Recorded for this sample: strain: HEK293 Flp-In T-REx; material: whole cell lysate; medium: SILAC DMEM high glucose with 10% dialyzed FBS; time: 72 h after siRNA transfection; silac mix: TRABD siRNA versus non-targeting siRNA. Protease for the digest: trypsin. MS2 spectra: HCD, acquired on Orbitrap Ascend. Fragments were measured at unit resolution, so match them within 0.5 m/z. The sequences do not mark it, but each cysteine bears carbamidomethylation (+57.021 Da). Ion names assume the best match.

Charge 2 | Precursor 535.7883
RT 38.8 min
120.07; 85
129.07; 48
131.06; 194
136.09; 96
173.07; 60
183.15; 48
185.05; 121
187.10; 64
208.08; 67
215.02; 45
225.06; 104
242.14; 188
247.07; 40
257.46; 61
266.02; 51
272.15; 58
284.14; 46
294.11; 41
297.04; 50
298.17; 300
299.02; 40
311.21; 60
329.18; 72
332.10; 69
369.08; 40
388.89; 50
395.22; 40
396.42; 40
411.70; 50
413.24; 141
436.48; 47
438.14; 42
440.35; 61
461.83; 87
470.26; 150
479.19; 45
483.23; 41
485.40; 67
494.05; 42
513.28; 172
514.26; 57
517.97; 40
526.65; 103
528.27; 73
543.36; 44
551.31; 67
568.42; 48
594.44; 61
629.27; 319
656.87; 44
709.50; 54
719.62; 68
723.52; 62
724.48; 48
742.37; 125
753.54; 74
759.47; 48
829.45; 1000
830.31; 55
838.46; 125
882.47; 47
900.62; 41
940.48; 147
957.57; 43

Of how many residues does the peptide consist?
9 amino acid residues.

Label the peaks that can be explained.
185.05 -> y1, 298.17 -> y2, 413.24 -> y3, 528.27 -> y4, 629.27 -> y5, 742.37 -> y6, 829.45 -> y7, 957.57 -> y8, 479.19 -> y8^2, 242.14 -> b2, 329.18 -> b3, 543.36 -> b5, 395.22 -> y3-H2O, 940.48 -> y8-NH3, 470.26 -> y8-H2O^2, 225.06 -> b2-NH3, 311.21 -> b3-H2O, 526.65 -> precursor-H2O^2, 830.31 -> y7 13C

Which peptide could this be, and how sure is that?
LQSLTDDLR[Label:13C(6)15N(4)]
Chance of being right: 99%
Close rivals: none